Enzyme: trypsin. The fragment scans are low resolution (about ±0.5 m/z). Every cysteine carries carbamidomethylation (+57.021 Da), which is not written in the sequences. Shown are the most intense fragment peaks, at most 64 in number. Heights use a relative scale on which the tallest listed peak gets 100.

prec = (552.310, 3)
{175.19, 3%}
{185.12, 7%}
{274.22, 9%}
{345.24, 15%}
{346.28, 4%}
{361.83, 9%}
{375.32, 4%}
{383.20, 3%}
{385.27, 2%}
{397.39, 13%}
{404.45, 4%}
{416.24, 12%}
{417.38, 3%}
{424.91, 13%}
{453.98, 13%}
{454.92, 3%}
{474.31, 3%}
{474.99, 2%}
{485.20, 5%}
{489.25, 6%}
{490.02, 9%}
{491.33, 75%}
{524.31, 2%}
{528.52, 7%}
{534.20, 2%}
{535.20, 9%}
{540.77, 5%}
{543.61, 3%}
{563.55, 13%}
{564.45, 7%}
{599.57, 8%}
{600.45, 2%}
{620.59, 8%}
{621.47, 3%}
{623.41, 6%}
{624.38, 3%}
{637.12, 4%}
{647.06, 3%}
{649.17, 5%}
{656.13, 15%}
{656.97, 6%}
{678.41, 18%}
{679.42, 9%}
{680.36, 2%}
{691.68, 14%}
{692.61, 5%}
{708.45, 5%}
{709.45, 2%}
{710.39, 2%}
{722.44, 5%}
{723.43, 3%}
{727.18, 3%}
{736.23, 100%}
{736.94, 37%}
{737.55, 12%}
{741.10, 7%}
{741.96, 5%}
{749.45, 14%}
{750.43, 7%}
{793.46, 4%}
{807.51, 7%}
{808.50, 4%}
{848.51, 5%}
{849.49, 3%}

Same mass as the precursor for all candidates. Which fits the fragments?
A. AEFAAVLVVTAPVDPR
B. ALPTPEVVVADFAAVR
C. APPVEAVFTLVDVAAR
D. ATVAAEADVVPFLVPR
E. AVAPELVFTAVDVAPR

B, sequence ALPTPEVVVADFAAVR. For the b and y ions, the match counts are 3 for A, 17 for B, 2 for C, 6 for D and 4 for E.

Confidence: 99%
What each peak is: y1 175.19 | b2 185.12 | y2 274.22 | y3 345.24 | b4 383.20 | y4 416.24 | y4 iso1 417.38 | y8++ 424.91 | b9++ 453.98 | y9++ 474.31 | y5 563.55 | b13++ 656.13 | y6 678.41 | y6 iso1 679.42 | b14++ 691.68 | b7 708.45 | b7 iso1 709.45 | y14++ 736.23 | y7 749.45 | y7 iso1 750.43 | b8 807.51 | b8 iso1 808.50 | y8 848.51 | y8 iso1 849.49